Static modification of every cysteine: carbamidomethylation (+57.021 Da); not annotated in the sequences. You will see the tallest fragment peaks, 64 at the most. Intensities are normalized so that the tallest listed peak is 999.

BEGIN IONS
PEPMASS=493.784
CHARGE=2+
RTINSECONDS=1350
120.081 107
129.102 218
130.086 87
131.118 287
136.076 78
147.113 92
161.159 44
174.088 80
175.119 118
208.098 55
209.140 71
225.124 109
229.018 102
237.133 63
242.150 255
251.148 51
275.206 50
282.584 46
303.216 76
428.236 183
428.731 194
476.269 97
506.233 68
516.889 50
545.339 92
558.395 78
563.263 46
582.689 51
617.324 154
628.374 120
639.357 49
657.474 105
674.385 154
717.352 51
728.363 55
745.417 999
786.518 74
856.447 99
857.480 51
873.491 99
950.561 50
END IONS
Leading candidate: LQAELERK (firm)
Chemical formula: C42H75N13O14
Intensity explained: 54%
Cleavages seen: 6 of 7
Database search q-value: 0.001
Protein: F-box only protein 41 (FBXO41, Q8TF61)
Location: 237-244
Species: Homo sapiens
Residues the ladder does not order: L5-E6
Fragment annotation:
745.417  y6
242.150  b2
129.102  y1-H2O
428.731  y7-NH3++
428.236  y7-H2O++
674.385  y5
225.124  b2-NH3
856.447  y7-NH3
873.491  y7
147.113  y1
545.339  y4
130.086  y1-NH3
303.216  y2

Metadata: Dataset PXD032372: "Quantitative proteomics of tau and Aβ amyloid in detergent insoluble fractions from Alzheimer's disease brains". This sample is of Homo sapiens origin. The sample: material: frontal cortex; clinical group: Alzheimer's disease. Protease for the digest: trypsin. Precursors were fragmented using HCD; instrument: Orbitrap Eclipse.